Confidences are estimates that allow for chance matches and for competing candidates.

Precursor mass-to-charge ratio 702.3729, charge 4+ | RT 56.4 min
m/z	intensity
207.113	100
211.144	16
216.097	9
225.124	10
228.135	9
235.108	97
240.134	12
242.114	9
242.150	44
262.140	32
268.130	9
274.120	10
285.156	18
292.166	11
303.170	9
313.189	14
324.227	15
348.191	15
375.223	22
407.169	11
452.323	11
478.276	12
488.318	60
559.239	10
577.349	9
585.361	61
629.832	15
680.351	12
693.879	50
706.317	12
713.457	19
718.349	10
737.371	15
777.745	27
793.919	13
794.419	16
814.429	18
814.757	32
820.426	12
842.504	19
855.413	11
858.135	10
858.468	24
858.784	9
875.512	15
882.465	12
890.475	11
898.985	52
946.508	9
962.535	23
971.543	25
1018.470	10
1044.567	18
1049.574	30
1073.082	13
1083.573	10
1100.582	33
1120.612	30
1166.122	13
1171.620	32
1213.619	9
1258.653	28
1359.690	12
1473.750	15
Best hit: YAIQWGYKPILNTSAEEEKPILDK [99%]
Calculated monoisotopic mass: 2805.4589 Da | Mass error: +1.3 ppm | Cleavages seen: 18 of 23 | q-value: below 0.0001 | Neutral mass: 2805.462 Da
Assigned peaks: 207.113 -> a2, 235.108 -> b2, 585.361 -> y5, 898.985 -> y16 2+, 242.150 -> IQ internal, 1100.582 -> y9, 1171.620 -> y10, 262.140 -> y2, 1258.653 -> y11, 777.745 -> y20 3+, 971.543 -> y8, 858.468 -> y22 3+ isotope, 375.223 -> y3, 713.457 -> y6, 842.504 -> y7, 1044.567 -> y18 2+, 211.144 -> PI internal, 794.419 -> y14 2+ isotope, 737.371 -> y13 2+, 324.227 -> PIL internal, 348.191 -> b3, 629.832 -> y11 2+, 1473.750 -> y13, 313.189 -> AIQ internal, 793.919 -> y14 2+, 1166.122 -> y20 2+, 1073.082 -> y19 2+, 680.351 -> y12 2+, 1359.690 -> y12, 820.426 -> y21 3+, 407.169 -> WGY internal, 890.475 -> y16-NH3 2+, 292.166 -> YK internal, 452.323 -> KPIL internal, 858.135 -> y22 3+, 228.135 -> LN internal, 216.097 -> NT internal
Apparently also in the isolation window: QGVASSGQIVFGVR (2+, m/z 702.88): 285.156 -> b3, 478.276 -> y4, 577.349 -> y5, 875.512 -> y8, 1049.574 -> y10, 1120.612 -> y11

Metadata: organism=Maribacter sp. MAR_2009_72. Sample conditions: strain: MAR_2009_72 (DSM 29384); material: cells; medium: HaHa_100V with 0.3 g/L casamino acids; treatment: galactose; dose: 2 g/L; time: harvest at OD600 0.25. Peptides were generated by digestion with trypsin. Spectra from Q Exactive HF, fragmentation method HCD.